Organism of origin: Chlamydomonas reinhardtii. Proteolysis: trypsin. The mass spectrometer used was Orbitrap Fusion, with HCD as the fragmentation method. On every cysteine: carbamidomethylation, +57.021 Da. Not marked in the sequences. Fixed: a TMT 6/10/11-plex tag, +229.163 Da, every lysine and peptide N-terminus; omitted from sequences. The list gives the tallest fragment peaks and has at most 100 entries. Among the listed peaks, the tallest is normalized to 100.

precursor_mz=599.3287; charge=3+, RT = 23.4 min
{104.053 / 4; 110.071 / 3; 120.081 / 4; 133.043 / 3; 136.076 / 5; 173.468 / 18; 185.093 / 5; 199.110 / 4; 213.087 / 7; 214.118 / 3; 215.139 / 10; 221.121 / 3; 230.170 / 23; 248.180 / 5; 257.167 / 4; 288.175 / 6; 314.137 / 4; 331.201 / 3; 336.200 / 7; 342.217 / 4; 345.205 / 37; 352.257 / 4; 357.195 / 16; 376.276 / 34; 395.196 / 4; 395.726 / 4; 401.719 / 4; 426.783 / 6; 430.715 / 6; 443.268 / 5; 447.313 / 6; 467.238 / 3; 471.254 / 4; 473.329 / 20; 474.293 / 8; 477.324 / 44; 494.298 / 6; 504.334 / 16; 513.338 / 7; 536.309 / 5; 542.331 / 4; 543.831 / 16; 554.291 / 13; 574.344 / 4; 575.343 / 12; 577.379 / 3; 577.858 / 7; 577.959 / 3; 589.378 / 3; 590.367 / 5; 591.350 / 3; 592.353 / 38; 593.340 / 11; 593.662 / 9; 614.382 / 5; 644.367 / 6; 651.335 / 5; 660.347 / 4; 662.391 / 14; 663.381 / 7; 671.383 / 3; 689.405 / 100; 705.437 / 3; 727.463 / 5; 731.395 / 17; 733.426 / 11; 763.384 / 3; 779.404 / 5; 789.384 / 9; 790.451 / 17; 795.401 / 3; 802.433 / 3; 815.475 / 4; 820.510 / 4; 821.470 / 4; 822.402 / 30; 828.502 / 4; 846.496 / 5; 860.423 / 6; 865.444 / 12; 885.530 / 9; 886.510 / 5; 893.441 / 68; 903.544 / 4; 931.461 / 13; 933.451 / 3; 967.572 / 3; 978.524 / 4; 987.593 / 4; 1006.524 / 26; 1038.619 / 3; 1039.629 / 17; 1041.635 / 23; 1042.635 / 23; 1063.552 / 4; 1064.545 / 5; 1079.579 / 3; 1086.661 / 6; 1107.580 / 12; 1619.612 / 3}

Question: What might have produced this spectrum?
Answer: PFTSCALTPDTK, firm, 99%

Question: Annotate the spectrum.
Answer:
y1: 376.276
y2: 477.324
y3: 592.353
y4: 689.405
y4++: 345.205
y5: 790.451
y5++: 395.726
y6: 903.544
b2: 474.293
b3: 575.343
b5: 822.402
b6: 893.441
b7: 1006.524
b8: 1107.580
y3-H2O: 574.344
y4-H2O++: 336.200
y6-H2O: 885.530
y6-NH3: 886.510
y6-H2O++: 443.268
b4-H2O: 644.367
a6: 865.444
a7: 978.524
a8: 1079.579
internal PD-CO: 185.093
internal TP: 199.110
internal PD: 213.087
internal LT: 215.139
internal TPD: 314.137
immonium F: 120.081
immonium C(cam): 133.043
intact tag: 230.170

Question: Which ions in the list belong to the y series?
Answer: y1, y2, y3, y4, y5 and y6.

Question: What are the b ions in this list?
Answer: b2, b3, b5, b6, b7 and b8.

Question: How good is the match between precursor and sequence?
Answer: The error is +2.8 ppm relative to the theoretical m/z of 599.3270.